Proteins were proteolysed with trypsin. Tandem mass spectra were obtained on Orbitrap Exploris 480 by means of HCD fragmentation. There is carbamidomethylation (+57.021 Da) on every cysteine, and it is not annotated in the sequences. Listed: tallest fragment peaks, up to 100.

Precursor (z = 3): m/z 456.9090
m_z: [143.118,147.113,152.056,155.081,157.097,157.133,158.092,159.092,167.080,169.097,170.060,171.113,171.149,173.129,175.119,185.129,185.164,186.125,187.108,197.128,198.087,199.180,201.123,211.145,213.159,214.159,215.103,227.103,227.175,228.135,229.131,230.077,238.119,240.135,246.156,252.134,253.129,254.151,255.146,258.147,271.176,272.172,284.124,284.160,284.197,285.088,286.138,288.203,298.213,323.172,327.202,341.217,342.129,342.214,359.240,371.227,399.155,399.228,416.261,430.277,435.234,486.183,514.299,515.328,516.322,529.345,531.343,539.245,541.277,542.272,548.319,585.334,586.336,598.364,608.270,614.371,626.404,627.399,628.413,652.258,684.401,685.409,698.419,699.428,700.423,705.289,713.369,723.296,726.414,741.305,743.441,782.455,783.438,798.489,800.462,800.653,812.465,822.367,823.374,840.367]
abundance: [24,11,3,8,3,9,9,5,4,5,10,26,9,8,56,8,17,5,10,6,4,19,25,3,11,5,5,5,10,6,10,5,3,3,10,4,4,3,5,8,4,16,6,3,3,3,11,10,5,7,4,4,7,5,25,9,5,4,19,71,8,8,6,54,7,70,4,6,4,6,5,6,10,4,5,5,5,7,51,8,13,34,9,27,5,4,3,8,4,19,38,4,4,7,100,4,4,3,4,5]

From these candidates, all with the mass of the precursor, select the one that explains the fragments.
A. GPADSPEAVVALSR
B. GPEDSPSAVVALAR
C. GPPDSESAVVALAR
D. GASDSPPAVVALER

Answer: B
Ion types: b and y; matched: 2 for A, 12 for B, 10 for C and 1 for D.

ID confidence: 0.99
Peak annotations: 155.081: b2, 158.092: y1-NH3, 175.119: y1, 229.131: y2-NH3, 240.135: internal-SAV-H2O, 246.156: y2, 258.147: internal-SAV, 284.124: b3, 284.197: internal-VAL, 341.217: internal-AVVA, 342.129: internal-PED, 342.214: y3-NH3, 359.240: y3, 399.155: b4, 430.277: y4, 486.183: b5, 529.345: y5, 628.413: y6, 652.258: b7-H2O, 723.296: b8-H2O, 741.305: b8, 822.367: b9-H2O, 840.367: b9